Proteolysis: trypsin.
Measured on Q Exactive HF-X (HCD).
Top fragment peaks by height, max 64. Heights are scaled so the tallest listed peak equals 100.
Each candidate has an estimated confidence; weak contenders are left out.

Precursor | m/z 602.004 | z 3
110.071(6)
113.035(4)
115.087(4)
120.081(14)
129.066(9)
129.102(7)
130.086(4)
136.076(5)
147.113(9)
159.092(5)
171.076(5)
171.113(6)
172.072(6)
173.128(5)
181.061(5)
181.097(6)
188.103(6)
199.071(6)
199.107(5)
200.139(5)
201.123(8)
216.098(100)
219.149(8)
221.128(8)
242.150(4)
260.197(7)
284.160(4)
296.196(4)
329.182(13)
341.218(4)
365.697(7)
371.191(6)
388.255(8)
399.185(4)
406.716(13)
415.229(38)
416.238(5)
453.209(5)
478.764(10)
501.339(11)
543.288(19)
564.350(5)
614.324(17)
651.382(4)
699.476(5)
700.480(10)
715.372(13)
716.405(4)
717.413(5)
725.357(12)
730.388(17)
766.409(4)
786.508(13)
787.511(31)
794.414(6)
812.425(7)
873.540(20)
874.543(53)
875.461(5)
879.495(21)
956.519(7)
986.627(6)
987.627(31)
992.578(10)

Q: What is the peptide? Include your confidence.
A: LSLLHSIDLPTAGAPGGGK - 0.99

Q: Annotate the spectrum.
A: y5+ at 415.229 | b8+ at 879.495 | y7+ at 543.288 | y8+ at 614.324 | y9+ at 715.372 | y10++ at 406.716 | b9+ at 992.578 | y1+ at 147.113 | b2+ at 201.123 | y10+ at 812.425 | y1-H2O+ at 129.102 | immonium H at 110.071 | y10-H2O+ at 794.414 | internal GGG at 172.072 | internal HSID at 453.209 | b5+ at 564.350 | a2+ at 173.128 | y1-NH3+ at 130.086 | b3-H2O+ at 296.196 | b6+ at 651.382

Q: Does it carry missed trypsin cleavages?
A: It has none.

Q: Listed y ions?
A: y1, y5, y7, y8, y9 and y10.